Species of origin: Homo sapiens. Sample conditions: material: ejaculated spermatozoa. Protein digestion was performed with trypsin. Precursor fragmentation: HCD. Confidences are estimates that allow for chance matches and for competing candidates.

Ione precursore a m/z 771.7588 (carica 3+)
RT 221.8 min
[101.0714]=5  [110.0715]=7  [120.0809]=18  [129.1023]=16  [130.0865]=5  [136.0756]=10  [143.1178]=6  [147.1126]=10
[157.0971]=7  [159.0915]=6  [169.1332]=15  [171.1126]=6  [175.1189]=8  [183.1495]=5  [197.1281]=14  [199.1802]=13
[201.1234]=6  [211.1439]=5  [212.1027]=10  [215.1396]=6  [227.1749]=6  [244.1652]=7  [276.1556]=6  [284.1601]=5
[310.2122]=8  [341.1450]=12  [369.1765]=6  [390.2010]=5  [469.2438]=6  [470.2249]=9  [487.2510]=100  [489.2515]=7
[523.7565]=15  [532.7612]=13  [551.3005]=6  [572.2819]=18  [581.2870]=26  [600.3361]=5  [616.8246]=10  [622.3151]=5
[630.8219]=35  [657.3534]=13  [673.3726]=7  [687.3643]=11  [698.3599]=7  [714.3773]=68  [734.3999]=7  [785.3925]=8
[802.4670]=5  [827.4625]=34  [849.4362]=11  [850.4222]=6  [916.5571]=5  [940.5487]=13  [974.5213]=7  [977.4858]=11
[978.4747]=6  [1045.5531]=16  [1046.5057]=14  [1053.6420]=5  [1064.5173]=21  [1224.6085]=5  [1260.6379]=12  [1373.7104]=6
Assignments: 147.1126 = y1+ +K, 276.1556 = y2+ +E, 390.2010 = y3+ +N, 487.2510 = y4+ +P, 600.3361 = y5+ +I, 657.3534 = y6+ +G, 714.3773 = y7+ +G, 827.4625 = y8+ +L, 940.5487 = y9+ +I, 211.1439 = b2+ +PL, 734.3999 = b6+, 977.4858 = b8+ +DQ, 489.2515 = b8++, 1064.5173 = b9+ +S, 532.7612 = b9++, 581.2870 = b10++ +P, 1260.6379 = b11+ +V, 630.8219 = b11++, 1373.7104 = b12+ +L, 687.3643 = b12++, 129.1023 = y1-H2O+, 130.0865 = y1-NH3+, 469.2438 = y4-H2O+, 470.2249 = y4-NH3+, 1046.5057 = b9-H2O+, 523.7565 = b9-H2O++, 572.2819 = b10-H2O++, 622.3151 = b11-NH3++, 183.1495 = a2+, 143.1178 = int. LG-CO, 169.1332 = int. PV-CO, 171.1126 = int. LG, 197.1281 = int. PV, 199.1802 = int. LI-CO, 201.1234 = int. TV, 212.1027 = int. PN, 227.1749 = int. LI, 284.1601 = int. SPV, 310.2122 = int. PVL, 341.1450 = int. PNE, 101.0714 = imm(Q), 110.0715 = imm(H), 159.0915 = imm(W)
Putative peptide: PLWHTVDQSPVLILGGIPNEK
Reliability: 0.99
Mods: none | Monoisotopic mass: 2312.2529 Da | Precursor mass error: +0.7 ppm | Explained intensity: 79% | Cleavages seen: 15 of 20 | From protein: Cation channel sperm-associated auxiliary subunit gamma (CATSPERG, Q6ZRH7) | Position in protein: 239-259 | Organism: Homo sapiens | Observed mass: 2312.255 Da | Stretches of unproven order: P1-L2, W3-V6, D7-Q8